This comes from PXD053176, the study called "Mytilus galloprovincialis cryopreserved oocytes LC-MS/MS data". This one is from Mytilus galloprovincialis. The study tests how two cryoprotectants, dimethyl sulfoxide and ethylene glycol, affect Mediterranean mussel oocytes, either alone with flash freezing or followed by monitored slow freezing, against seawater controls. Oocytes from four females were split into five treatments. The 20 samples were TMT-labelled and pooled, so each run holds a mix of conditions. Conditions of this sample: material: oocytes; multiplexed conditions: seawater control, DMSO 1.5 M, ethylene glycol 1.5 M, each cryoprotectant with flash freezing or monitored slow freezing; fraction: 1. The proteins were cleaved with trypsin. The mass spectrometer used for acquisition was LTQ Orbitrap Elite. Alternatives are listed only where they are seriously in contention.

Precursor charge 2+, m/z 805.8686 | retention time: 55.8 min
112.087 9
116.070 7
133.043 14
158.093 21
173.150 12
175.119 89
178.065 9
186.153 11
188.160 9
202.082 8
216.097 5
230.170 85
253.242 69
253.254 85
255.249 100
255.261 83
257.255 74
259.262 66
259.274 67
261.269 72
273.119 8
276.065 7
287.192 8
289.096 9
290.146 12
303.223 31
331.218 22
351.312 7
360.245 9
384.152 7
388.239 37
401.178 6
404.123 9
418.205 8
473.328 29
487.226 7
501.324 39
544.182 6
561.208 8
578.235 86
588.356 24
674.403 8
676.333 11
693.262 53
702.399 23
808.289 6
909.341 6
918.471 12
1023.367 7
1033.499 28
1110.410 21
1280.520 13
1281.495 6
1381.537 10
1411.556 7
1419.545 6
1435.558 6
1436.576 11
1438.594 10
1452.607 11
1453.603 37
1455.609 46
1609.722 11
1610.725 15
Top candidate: (tmt)-TGISNTDDC(cam)QDR (99%)
Formula: C59[13C]4H104N19[15N]O27S; Monoisotopic mass: 1609.7205 Da; Error: +1.3 ppm; Protein match: Alkylglycerone-phosphate synthase (MGAL_10B028680, A0A8B6D7H3); Residues: 131-142; Organism: Mytilus galloprovincialis
Annotation:
y_1 175.12
y_4 578.24
cleaved tag 230.17
y_5 693.26
b_3 501.32
b_2 388.24
a_1 303.22
a_3 473.33
b_8 1033.50
b_4 588.36
b_5 702.40
b_1 331.22
y_9 1110.41
y_1-17 158.09
parent 1610.73
immonium C(cam) 133.04
y_11 1280.52
y_2 290.15
b_7 918.47
int(DC(cam)Q) 404.12
immonium R-17 112.09
a_2 360.25
y_2-17 273.12
a_5 674.40
y_4-17 561.21
y_3 418.21
y_3-17 401.18
y_7 909.34
y_6 808.29